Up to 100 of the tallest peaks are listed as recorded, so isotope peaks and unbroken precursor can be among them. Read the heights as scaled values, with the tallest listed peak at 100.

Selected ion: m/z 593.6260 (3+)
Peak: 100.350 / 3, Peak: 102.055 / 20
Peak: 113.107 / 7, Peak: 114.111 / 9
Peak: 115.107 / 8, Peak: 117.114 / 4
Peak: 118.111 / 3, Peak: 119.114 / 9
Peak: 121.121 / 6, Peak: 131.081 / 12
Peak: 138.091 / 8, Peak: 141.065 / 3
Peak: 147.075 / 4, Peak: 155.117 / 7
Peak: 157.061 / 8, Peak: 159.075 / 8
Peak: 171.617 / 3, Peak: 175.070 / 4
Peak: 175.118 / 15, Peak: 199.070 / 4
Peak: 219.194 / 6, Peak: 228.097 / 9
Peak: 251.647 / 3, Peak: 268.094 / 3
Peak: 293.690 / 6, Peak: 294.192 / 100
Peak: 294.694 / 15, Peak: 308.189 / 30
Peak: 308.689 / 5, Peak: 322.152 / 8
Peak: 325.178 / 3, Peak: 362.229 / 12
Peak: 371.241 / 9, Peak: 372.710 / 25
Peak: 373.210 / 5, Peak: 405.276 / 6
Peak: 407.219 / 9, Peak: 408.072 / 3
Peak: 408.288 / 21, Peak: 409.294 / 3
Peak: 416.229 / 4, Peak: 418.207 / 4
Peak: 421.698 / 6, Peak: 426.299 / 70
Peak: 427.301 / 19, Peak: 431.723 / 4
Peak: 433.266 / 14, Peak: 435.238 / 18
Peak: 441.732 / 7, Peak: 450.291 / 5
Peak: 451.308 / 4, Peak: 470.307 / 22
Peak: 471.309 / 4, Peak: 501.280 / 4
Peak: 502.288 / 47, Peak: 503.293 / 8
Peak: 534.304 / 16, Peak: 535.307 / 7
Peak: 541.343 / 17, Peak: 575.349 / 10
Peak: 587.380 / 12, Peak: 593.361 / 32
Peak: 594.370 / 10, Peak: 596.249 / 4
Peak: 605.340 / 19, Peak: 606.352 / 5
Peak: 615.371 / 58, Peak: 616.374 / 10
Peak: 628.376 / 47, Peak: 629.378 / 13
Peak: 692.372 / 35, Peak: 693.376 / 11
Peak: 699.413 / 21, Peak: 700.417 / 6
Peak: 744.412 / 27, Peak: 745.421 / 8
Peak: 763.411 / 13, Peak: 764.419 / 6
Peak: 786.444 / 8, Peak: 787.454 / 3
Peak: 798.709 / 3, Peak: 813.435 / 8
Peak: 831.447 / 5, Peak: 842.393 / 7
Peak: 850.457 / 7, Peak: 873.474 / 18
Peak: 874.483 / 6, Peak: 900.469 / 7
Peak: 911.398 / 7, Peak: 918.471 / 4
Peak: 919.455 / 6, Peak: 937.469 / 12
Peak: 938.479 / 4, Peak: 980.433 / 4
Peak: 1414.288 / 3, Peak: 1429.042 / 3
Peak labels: Imm-E 102.055 | tag reporter 113.107 | tag reporter 114.111 | tag reporter 115.107 | tag reporter 117.114 | tag reporter 118.111 | tag reporter 119.114 | tag reporter 121.121 | y1 175.118 | y2 322.152 | b1 362.229 | y3-64 371.241 | a2 405.276 | y3-17 418.207 | b2 433.266 | y3 435.238 | y4-64 470.307 | y4-64 iso1 471.309 | b3-98 502.288 | b3-98 iso1 503.293 | y4 534.304 | y4 iso1 535.307 | y5-64 541.343 | y5 605.340 | b4-98 615.371 | b4-98 iso1 616.374 | y6-64 628.376 | y6-64 iso1 629.378 | y6 692.372 | y6 iso1 693.376 | y7-64 699.413 | y7-64 iso1 700.417 | b5-98 744.412 | b5-98 iso1 745.421 | y7 763.411 | y7 iso1 764.419 | y8-64 786.444 | y8-64 iso1 787.454 | b6-98 831.447 | b5 842.393 | y9-64 873.474 | y9-64 iso1 874.483 | b7-98 918.471 | y9-18 919.455 | y9 937.469 | y9 iso1 938.479
Rank 1: [iTRAQ8plex]-GAS[Phospho]IESSASAVLM[Oxidation]R
Confidence in the match: near certain, 99%
Chemical formula: C63[13C]7H124N20[15N]O28PS | Precursor mass error: -1.5 ppm | Backbone bonds with an ion: 10 of 13 | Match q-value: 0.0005 | From protein: HSF-type DNA-binding domain-containing protein (PHATRDRAFT_42824, B7FPP2) | Protein positions: 366-379 | Species: Phaeodactylum tricornutum

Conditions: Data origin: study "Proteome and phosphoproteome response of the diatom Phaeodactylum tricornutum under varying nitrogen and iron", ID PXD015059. Organism: Phaeodactylum tricornutum. Experimental condition: material: cells. Digestion was done with trypsin. Instrument for these spectra: LTQ Orbitrap Velos.